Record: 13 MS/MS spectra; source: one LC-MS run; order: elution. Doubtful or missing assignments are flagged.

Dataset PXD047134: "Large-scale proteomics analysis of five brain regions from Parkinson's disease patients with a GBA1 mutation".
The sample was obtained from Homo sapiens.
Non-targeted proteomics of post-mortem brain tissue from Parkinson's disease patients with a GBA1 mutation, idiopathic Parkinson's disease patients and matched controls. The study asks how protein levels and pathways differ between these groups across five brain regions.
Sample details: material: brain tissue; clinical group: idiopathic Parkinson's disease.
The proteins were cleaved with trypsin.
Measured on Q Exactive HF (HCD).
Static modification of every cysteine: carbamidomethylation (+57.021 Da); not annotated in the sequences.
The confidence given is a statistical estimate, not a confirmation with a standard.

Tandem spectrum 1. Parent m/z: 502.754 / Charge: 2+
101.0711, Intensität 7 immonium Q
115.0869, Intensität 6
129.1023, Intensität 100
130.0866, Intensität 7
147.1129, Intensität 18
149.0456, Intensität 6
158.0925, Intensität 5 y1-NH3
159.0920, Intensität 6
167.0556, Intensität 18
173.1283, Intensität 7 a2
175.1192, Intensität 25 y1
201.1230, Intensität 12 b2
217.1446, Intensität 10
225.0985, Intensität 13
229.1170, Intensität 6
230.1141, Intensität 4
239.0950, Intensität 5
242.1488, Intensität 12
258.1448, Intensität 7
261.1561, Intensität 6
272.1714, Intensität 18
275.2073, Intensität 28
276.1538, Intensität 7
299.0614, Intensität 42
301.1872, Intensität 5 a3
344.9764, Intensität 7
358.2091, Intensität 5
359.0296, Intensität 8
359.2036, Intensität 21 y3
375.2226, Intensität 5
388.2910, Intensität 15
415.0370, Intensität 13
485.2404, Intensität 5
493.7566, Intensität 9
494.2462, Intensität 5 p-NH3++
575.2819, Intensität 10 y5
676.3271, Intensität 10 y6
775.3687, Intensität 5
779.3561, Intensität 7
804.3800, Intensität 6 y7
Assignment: VTQTTDPSR, probability 99%
Protein match: Seizure 6-like protein 2 (SEZ6L2, Q6UXD5); Residues: 830-838; Order taken from the database: V1-T2, T5-D6, P7-S8

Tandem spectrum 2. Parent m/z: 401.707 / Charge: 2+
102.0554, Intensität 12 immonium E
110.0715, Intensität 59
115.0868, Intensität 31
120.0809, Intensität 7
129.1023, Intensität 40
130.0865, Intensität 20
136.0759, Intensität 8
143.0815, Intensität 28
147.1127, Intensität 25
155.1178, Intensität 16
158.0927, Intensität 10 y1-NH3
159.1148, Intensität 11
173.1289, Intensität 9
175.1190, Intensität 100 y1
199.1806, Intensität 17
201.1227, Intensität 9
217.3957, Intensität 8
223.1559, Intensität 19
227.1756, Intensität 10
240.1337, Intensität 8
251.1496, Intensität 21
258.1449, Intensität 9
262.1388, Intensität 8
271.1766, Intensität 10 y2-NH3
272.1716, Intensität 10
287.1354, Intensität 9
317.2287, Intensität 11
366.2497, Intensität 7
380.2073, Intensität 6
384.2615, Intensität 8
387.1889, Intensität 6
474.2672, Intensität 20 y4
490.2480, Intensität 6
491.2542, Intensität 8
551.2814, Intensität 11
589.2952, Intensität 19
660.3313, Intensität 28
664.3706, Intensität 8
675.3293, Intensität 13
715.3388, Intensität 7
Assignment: QEAGELR, probability 85%; else something unlisted, probability 15%
Protein match: Rootletin (CROCC, Q5TZA2); Residues: 1196-1202; Order taken from the database: Q1-A3, G4-L6

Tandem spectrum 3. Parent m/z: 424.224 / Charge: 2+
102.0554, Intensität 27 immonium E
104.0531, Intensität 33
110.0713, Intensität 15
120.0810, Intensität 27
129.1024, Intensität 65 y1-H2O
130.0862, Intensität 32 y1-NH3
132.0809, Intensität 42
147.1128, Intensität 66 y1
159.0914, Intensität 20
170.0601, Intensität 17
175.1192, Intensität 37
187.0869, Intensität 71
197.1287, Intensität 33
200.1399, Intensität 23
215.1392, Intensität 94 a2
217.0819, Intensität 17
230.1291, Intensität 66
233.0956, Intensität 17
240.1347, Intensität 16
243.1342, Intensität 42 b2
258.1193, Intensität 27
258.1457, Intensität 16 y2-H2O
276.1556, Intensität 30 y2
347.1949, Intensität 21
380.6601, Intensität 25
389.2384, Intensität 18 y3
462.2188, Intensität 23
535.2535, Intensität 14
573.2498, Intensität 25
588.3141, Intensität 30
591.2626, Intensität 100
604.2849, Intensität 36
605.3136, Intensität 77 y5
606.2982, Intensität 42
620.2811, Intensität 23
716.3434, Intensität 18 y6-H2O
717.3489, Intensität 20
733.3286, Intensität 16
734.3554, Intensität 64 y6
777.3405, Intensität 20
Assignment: IESELEK, probability 98%
Order taken from the database: S3-E4
Apparently also in the isolation window: AWEDAEK/2 at m/z 424.69, with 347.1949 is y3, 462.2188 is y4, 591.2626 is y5, 777.3405 is y6

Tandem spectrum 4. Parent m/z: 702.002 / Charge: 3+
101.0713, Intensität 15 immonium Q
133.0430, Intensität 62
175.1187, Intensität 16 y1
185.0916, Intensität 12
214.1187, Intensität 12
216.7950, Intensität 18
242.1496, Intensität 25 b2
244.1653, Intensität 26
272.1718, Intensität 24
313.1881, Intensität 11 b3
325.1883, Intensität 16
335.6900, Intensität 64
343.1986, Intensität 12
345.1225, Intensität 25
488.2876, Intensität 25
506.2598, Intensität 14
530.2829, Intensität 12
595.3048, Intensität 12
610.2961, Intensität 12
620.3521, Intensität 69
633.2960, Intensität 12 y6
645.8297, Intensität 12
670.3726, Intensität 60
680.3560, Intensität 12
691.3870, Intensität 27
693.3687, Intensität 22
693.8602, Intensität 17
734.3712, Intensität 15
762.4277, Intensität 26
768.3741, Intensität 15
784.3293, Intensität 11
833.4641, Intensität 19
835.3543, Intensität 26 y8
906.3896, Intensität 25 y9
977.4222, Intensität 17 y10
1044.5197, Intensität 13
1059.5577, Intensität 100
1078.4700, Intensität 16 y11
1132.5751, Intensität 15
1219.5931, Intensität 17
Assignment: IQAAASTPTNATAASDANTGDR, probability 90%
Protein match: Glycogen synthase kinase-3 beta (GSK3B, P49841); Residues: 384-405; Order taken from the database: I1-Q2, A4-A11, S15-D16, A17-D21
Apparently also in the isolation window: LTQYIDGQGRPR/2 at m/z 702.37, with 272.1718 is y2, 343.1986 is b3, 506.2598 is b4, 670.3726 is y6, 734.3712 is b6, 1132.5751 is b10

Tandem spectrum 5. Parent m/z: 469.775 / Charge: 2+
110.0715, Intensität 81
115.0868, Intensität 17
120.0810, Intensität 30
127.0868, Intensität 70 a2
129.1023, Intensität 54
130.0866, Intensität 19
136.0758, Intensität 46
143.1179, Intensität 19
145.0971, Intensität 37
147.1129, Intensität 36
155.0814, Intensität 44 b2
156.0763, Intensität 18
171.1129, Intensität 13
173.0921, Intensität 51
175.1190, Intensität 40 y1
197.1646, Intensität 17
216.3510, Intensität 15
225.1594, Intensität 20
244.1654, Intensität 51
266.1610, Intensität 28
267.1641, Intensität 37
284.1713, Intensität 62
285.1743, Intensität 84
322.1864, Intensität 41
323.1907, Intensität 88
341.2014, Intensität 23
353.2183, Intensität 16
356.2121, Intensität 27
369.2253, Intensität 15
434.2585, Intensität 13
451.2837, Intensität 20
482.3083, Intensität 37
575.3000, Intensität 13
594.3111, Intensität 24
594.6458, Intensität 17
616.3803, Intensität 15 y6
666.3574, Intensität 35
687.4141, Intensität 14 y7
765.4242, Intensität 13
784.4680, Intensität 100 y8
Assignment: GPPASVAALR, probability 90%
Protein match: Breakpoint cluster region protein (BCR, P11274); Residues: 146-155; Order taken from the database: G1-P2, S5-L9

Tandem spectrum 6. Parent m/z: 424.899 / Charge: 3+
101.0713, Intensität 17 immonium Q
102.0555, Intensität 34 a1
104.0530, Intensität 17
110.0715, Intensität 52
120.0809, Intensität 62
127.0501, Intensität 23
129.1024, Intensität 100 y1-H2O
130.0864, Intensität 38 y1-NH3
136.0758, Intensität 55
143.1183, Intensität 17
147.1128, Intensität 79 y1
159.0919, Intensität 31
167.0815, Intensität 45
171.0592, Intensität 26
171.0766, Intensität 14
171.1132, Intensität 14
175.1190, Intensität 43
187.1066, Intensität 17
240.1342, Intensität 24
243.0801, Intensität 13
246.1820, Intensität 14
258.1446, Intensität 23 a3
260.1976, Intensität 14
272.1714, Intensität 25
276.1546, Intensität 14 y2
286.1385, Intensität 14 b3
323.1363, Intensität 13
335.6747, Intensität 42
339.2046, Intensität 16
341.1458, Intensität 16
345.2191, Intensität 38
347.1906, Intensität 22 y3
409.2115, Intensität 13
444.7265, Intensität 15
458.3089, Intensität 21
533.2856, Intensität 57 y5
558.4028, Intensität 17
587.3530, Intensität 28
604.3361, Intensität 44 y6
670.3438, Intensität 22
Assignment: EGVVQGVASVAEK, probability 99%
Protein match: Beta-synuclein (SNCB, Q16143); Residues: 46-58; Order taken from the database: E1-V3, V4-V7, S9-V10

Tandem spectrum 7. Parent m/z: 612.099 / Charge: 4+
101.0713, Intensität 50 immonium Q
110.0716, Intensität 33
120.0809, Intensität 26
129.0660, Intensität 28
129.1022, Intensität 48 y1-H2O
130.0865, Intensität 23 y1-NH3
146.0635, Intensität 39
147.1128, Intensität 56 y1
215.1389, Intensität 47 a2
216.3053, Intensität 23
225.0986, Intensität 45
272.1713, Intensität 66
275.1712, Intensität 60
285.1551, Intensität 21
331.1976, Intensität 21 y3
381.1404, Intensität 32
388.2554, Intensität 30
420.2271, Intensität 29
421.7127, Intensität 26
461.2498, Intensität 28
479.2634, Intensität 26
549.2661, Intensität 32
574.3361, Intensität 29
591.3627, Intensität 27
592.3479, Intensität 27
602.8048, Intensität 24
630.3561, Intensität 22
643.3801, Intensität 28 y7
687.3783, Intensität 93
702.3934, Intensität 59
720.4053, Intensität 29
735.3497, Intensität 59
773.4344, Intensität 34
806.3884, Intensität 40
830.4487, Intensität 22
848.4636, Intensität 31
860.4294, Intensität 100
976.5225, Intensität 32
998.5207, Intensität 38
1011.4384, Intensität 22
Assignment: ELEKPIQSKPQSPVIQAAAVSPK, probability 60%; else something unlisted, probability 40%
Apparently also in the isolation window: EGTEAWEAAMK/2 at m/z 611.77, with 420.2271 is y4, 549.2661 is y5, 735.3497 is y6, 806.3884 is y7

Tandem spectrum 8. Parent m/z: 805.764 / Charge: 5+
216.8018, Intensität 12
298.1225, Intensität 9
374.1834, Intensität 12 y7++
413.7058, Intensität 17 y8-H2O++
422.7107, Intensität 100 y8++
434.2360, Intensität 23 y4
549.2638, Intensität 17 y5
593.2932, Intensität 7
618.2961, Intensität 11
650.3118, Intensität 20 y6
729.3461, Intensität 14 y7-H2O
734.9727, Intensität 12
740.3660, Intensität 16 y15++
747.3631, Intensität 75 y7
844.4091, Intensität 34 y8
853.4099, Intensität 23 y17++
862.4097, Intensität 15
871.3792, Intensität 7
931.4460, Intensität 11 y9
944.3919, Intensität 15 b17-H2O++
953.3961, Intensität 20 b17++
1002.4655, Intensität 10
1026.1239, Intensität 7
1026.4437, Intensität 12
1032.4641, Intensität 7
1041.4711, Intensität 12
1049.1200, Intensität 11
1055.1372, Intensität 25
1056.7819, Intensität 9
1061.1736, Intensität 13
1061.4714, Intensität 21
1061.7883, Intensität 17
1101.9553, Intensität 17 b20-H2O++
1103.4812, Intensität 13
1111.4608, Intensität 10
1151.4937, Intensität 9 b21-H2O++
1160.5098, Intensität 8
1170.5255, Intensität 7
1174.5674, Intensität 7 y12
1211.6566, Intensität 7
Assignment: EEMGHLMQAEDTSHHTAPMSVPEPHAATASPPTDGTTR, probability 90%
Protein match: Microtubule-associated protein 1A (MAP1A, P78559); Residues: 1235-1272; Order taken from the database: E1-A17, P18-V21, P22-E23, P24-A26, A27-A29, G35-R38

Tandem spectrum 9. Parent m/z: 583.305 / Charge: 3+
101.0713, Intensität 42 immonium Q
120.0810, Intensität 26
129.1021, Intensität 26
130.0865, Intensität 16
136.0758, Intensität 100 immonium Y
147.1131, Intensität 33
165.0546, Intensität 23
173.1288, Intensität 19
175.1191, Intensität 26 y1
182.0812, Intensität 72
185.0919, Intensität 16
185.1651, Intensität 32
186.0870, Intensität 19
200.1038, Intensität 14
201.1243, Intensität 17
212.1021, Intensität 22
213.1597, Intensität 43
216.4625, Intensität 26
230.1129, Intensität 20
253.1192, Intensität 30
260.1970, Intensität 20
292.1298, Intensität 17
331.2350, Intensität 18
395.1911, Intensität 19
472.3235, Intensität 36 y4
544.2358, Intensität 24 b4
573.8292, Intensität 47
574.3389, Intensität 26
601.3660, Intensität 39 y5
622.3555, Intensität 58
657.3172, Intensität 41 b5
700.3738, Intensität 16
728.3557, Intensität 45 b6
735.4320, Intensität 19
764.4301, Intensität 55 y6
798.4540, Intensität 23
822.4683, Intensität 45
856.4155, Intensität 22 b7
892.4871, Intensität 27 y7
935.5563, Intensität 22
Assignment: EREELAQQYEAILR, probability 99%
Protein match: Synaptic vesicle glycoprotein 2A (SV2A, Q7L0J3); Residues: 144-157; Order taken from the database: E1-E4, A11-L13
Apparently also in the isolation window: QTLSIYQALK/2 at m/z 582.84, with 147.1131 is y1, 230.1129 is b2, 260.1970 is y2, 331.2350 is y3, 622.3555 is y5, 822.4683 is y7, 935.5563 is y8

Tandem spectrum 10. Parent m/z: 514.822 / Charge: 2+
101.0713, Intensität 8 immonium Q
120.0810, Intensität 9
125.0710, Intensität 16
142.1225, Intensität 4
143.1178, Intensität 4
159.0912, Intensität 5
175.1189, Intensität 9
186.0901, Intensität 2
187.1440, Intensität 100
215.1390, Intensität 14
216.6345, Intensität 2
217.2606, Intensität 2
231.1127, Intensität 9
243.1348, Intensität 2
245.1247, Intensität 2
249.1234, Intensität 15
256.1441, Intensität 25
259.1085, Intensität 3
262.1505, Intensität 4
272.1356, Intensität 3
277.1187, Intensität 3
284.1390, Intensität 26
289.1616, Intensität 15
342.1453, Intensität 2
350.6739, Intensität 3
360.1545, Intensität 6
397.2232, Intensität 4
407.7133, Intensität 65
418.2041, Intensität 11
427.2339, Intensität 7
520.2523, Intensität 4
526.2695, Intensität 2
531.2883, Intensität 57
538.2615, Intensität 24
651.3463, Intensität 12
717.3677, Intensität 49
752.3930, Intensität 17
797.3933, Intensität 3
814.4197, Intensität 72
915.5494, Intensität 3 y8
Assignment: IDQLSLIVK, probability 60%; else something unlisted, probability 40%
Apparently also in the isolation window: TIPWLENR/2 at m/z 514.78, with 175.1189 is y1, 215.1390 is b2, 289.1616 is y2, 418.2041 is y3, 531.2883 is y4, 717.3677 is y5, 814.4197 is y6

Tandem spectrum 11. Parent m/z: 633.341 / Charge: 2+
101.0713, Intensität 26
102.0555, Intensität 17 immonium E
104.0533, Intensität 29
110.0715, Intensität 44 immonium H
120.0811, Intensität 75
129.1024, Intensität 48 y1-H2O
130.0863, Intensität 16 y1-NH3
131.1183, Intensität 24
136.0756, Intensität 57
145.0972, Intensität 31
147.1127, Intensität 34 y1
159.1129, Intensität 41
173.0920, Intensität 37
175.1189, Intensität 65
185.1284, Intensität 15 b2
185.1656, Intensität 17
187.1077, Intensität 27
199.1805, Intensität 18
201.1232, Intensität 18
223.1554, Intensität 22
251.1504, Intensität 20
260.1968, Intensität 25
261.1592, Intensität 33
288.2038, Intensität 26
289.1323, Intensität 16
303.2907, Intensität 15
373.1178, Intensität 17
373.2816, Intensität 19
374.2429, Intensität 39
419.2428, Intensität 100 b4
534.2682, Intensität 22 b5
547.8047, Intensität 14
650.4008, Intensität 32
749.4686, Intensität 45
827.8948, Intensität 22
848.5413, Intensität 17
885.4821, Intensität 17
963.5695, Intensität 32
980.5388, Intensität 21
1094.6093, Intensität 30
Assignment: ALHPDELTLEK, probability 65%; else something unlisted, probability 35%

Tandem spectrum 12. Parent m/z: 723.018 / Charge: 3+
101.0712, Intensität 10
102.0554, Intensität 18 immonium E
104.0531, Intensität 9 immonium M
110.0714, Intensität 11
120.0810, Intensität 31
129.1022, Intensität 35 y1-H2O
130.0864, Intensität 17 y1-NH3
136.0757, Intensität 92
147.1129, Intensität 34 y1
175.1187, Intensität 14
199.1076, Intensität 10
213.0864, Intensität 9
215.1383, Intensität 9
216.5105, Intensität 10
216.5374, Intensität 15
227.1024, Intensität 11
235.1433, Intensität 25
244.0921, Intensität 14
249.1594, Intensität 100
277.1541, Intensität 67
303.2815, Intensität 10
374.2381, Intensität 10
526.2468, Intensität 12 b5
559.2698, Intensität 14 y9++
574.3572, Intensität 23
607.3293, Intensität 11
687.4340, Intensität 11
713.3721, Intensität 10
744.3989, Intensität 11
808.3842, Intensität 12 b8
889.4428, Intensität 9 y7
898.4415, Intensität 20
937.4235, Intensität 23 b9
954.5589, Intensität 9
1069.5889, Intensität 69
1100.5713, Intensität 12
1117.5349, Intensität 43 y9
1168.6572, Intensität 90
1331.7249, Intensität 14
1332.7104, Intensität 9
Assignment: VPAEEPANELPMNEIEAWK, probability 90%
Protein match: 5'-3' exonuclease PLD3 (PLD3, Q8IV08); Residues: 12-30; Order taken from the database: V1-E5, P6-N8, P11-M12, N13-W18

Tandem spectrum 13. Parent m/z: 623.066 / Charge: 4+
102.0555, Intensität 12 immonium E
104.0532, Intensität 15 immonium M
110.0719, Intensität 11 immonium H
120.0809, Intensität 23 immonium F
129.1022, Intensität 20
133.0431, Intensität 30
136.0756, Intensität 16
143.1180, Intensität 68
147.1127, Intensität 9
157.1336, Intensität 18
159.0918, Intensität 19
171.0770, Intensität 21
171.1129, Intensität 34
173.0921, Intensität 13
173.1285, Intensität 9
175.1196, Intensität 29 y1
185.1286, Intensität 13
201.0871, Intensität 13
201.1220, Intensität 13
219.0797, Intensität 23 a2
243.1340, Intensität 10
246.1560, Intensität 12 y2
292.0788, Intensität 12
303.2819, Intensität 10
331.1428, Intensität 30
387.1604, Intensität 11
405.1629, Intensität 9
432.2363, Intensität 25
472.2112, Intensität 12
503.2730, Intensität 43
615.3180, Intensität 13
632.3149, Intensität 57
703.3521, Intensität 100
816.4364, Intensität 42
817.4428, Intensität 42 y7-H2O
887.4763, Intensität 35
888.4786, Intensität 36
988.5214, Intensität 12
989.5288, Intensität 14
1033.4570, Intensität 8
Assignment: DMTSEQLDEILKNHTEIVFAR, probability 60%; else something unlisted, probability 40%
Apparently also in the isolation window: AVCMLSNTTAIAEAWAR/3 at m/z 622.31, with 171.1129 is b2, 331.1428 is b3, 432.2363 is y3, 503.2730 is y4, 632.3149 is y5, 703.3521 is y6, 816.4364 is y7, 887.4763 is y8, 988.5214 is y9